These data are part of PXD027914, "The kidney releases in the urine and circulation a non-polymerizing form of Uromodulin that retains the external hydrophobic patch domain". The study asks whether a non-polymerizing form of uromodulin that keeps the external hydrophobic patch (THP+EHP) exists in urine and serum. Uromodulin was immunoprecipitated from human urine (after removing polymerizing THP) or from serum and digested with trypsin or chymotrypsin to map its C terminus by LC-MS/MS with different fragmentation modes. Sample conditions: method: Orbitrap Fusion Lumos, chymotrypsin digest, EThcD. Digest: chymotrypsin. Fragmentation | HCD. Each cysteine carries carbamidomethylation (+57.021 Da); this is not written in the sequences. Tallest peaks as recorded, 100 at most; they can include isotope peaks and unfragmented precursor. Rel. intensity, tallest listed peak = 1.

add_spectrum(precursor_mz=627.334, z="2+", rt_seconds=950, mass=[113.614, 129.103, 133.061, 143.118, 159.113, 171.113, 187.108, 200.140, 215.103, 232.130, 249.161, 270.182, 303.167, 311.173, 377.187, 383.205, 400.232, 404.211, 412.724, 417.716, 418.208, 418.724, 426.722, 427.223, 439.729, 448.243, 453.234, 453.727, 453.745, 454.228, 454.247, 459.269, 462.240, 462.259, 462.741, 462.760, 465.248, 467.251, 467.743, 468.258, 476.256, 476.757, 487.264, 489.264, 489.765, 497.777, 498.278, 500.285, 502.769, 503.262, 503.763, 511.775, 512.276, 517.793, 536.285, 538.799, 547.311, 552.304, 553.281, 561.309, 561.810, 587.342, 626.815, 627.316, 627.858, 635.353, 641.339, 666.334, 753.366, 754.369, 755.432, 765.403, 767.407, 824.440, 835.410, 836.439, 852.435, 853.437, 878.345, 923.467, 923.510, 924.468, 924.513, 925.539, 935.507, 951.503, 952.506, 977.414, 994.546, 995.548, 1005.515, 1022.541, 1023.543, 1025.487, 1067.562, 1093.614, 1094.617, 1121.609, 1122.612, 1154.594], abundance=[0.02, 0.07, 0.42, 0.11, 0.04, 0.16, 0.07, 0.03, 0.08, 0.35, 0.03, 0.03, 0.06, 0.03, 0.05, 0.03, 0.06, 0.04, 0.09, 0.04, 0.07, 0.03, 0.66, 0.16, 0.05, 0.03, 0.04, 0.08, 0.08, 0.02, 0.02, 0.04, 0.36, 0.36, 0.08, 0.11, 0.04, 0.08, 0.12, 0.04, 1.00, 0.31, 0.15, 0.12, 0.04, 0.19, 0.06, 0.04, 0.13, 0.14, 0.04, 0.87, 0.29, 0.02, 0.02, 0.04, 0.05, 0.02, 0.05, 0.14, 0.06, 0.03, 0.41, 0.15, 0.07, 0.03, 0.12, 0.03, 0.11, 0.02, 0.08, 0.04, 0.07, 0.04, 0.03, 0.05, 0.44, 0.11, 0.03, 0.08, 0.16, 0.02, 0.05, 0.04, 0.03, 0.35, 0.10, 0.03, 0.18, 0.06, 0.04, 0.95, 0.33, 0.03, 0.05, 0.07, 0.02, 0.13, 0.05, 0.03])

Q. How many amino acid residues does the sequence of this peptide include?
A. 13 residues.

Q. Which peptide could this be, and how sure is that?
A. {"VSGRSPGPNVAVN": "99%"}

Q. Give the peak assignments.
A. 133.061 [y1], 143.118 [internal VA-28], 159.113 [a2], 171.113 [internal VA], 187.108 [b2], 215.103 [y2-17], 232.130 [y2], 270.182 [internal VAV], 303.167 [y3], 311.173 [internal PNV], 383.205 [b4-17], 400.232 [b4], 417.716 [b9-18^2], 418.208 [b9-17^2], 426.722 [b9^2], 427.223 [b9^2 isotope], 459.269 [a5], 465.248 [internal PGPNV], 467.251 [b10-18^2], 467.743 [b10-17^2], 476.256 [b10^2], 476.757 [b10^2 isotope], 487.264 [b5], 502.769 [b11-18^2], 503.262 [b11-17^2], 503.763 [b11-17^2 isotope], 511.775 [b11^2], 512.276 [b11^2 isotope], 536.285 [internal PGPNVA], 552.304 [b12-18^2], 561.309 [b12^2], 561.810 [b12^2 isotope], 641.339 [b7], 767.407 [y8], 824.440 [a9], 835.410 [b9-17], 852.435 [b9], 853.437 [b9 isotope], 923.510 [a10], 924.513 [a10 isotope], 951.503 [b10], 952.506 [b10 isotope], 994.546 [a11], 995.548 [a11 isotope], 1005.515 [b11-17], 1022.541 [b11], 1023.543 [b11 isotope], 1067.562 [y11], 1093.614 [a12], 1094.617 [a12 isotope], 1121.609 [b12], 1122.612 [b12 isotope], 1154.594 [y12]